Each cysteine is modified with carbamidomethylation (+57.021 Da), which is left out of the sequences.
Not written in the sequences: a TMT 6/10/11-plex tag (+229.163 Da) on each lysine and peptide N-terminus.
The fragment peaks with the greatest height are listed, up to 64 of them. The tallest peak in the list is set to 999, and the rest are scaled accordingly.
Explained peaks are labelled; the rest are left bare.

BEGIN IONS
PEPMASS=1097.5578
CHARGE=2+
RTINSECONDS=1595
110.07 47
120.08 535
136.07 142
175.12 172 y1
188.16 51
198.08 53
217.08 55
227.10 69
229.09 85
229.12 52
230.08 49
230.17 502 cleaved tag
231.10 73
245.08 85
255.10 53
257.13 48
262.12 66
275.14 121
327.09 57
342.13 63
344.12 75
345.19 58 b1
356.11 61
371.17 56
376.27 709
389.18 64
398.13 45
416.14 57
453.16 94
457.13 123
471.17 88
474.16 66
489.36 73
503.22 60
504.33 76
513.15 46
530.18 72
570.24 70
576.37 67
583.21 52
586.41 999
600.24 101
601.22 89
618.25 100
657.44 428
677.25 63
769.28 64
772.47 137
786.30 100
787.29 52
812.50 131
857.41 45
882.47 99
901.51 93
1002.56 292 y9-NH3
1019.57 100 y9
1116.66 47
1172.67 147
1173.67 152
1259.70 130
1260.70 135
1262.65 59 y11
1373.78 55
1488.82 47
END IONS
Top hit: DSIGGTGDQDSLLTTLSER, 45%
Neutral mass: 2193.101 Da

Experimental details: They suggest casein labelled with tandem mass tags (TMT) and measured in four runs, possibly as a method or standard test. For digestion, trypsin was used. The fragments were produced by HCD.